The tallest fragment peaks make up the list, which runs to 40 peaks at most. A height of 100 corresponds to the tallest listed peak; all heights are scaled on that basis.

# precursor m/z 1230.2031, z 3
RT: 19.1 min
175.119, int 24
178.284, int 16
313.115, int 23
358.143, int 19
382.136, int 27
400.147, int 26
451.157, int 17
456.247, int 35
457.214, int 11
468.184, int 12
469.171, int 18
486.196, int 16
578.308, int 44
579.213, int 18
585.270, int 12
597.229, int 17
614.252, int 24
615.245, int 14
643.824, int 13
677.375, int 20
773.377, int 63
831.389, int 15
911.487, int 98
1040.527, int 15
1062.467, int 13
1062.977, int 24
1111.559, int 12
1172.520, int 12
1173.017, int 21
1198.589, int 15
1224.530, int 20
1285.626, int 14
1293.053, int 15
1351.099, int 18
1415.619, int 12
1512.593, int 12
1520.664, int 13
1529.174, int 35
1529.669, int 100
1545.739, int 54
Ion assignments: y1 at 175.119, b4-NH3 at 313.115, int PME at 358.143, b5-NH3 at 400.147, y8++ at 456.247, int PMEV at 457.214, b6-H2O at 486.196, y5 at 578.308, int PMEVQ at 585.270, b7-H2O at 614.252, b7-NH3 at 615.245, y6 at 677.375, y14++ at 773.377, y8 at 911.487, y9 at 1040.527, y20++ at 1062.467, y20++ iso1 at 1062.977, y10 at 1111.559, y22++ at 1172.520, y22++ iso1 at 1173.017, y11 at 1198.589, precursor-NH3+++ at 1224.530, y12 at 1285.626, y28-NH3++ at 1520.664, y28++ at 1529.174, y28++ iso1 at 1529.669, y14 at 1545.739
Proposed peptide: QGSGSSQPMEVQEGYGFGSDDPYSSAEPHVSGMKR - 90%
Modified residues: none | Formula: C154H230N44O58S2 | Calculated mass: 3687.5842 Da | Matched intensity: 79% | Source protein: Transcription intermediary factor 1-beta (Trim28, Q62318) | Species: Mus musculus | Order not fixed by the main ion series: Q1-Q7, P8-E13, G14-Y15, G16-D21, P22-Y23, P28-H29, S31-K34

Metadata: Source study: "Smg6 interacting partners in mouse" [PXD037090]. The sample was obtained from Mus musculus. Recorded for this sample: material: chromatoid body from testis; genotype: Smg6 germ-cell conditional knockout (Ngn3-Cre); extract: DDX4 immunoprecipitation (chromatoid body isolation). The protease used was trypsin. The spectra come from LTQ Orbitrap Elite, and fragmentation was by HCD.